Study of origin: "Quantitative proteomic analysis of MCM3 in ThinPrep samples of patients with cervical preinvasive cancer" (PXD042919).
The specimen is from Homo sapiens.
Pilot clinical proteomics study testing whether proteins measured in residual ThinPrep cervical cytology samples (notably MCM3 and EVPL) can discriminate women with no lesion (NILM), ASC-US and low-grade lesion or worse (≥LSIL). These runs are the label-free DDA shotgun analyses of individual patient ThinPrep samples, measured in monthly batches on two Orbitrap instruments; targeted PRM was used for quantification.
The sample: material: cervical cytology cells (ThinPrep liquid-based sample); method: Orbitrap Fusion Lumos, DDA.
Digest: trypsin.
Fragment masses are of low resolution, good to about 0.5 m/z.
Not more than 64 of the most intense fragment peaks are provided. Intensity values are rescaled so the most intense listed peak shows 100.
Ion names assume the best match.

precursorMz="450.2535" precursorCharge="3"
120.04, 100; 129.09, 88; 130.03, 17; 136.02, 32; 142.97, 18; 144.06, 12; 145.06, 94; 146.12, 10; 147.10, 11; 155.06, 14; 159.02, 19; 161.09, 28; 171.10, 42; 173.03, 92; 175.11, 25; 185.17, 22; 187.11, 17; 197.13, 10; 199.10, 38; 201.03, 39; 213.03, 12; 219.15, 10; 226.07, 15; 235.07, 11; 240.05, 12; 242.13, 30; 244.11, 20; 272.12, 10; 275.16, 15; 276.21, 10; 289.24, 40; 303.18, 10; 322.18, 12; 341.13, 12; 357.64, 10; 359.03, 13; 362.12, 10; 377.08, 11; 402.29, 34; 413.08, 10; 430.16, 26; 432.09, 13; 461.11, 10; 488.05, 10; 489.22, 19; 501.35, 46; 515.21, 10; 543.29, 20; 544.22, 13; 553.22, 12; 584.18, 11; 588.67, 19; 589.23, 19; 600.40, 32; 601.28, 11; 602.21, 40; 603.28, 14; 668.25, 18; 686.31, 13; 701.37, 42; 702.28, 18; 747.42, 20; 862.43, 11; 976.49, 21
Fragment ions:
ion	m/z
y(1)	147.10
y(2)	289.24
y(3)	402.29
y(4)	501.35
y(5)	600.40
y(6)	747.42
y(7)	862.43
y(7)++	432.09
y(8)	976.49
y(9)++	553.22
b(2)	173.03
b(3)	244.11
b(6)	602.21
y(1)-H2O	129.09
b(2)-H2O	155.06
b(3)-H2O	226.07
b(6)-H2O	584.18
a(2)	145.06
F immonium	120.04
y(5) isotope	601.28
b(6) isotope	603.28
Candidates:
#1 TAAENDFVVLK[+14.0157]K (85%)
#2 TAAENDFVVLKK[+14.0157] (5%)
Modified residues: methylation on K11
Error: -0.8 ppm
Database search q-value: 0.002
From protein: Keratin, type II cytoskeletal 4 (KRT4, P19013)
Position in protein: 235-246
Species: Homo sapiens
Neutral mass: 1347.739 Da
Order not shown by the fragments: T1-A2